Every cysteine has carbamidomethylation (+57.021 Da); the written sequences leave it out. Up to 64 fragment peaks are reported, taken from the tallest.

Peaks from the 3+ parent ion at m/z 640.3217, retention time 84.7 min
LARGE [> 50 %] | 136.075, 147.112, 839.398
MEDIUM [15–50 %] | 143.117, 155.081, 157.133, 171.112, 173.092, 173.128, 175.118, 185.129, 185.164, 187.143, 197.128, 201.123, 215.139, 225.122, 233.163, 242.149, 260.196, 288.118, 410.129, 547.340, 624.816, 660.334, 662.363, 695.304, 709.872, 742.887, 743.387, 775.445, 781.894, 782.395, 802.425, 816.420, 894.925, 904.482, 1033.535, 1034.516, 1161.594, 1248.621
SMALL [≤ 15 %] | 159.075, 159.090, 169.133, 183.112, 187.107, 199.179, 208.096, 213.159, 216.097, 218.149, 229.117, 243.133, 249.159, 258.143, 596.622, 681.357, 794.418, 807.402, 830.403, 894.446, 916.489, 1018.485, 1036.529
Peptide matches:
#1 IQDGSGLSQEEIDRMIK (prob. 99%)
Chemical formula: C79H135N23O30S | Precursor mass error: -1.7 ppm | Backbone bonds with an ion: 13 of 16 | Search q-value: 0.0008
Peak identities: y1 +K at 147.112, y2 +I at 260.196, y4 +RM at 547.340, y5 +D at 662.363, y6 +I at 775.445, y7 +E at 904.482, y8 +E at 1033.535, y9 +Q at 1161.594, y10 +S at 1248.621, y10++ at 624.816, y11++ +L at 681.357, y12++ +G at 709.872, y14++ +GS at 781.894, y15++ +D at 839.398, b2 +IQ at 242.149, y15-H2O++ at 830.403, y16-NH3++ at 894.925, b2-NH3 at 225.122, int. SGL at 258.143, y14++ isotope at 782.395

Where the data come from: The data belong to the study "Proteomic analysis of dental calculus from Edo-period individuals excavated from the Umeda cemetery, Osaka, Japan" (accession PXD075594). Recorded for this sample: organism: Homo sapiens; material: dental calculus (archaeological). The digest was prepared with trypsin. For these measurements the instrument was Q Exactive Plus and fragmentation was done by HCD.